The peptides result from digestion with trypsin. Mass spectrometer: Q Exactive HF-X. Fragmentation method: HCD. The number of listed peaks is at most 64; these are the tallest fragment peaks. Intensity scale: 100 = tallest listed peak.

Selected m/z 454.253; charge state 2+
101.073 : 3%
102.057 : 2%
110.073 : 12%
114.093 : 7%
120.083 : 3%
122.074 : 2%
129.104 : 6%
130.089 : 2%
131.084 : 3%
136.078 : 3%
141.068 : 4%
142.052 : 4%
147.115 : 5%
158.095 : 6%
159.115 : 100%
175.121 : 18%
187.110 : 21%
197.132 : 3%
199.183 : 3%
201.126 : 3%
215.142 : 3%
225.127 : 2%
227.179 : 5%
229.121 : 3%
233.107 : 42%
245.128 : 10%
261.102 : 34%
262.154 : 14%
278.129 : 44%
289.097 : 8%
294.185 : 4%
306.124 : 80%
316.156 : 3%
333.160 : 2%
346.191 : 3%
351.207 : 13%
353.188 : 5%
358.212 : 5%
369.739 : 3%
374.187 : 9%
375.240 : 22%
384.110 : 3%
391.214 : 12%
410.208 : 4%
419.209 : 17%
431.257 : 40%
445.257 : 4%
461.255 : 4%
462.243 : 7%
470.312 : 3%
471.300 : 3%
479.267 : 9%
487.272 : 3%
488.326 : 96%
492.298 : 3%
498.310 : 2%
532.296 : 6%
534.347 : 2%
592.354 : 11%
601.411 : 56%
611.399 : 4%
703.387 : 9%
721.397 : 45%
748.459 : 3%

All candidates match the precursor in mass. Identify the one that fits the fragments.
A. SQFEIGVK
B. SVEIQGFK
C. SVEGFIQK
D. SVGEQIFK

Candidate B.

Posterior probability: 99%
Ions assigned:
159.115  a2
721.397  y6
187.110  b2
351.207  y3
592.354  y5
479.267  y4
703.387  y6-18
462.243  y4-17
129.104  y1-18
147.115  y1
461.255  y4-18
294.185  y2
120.083  immonium F
316.156  b3
101.073  immonium Q
102.057  immonium E
130.089  y1-17
333.160  int QGF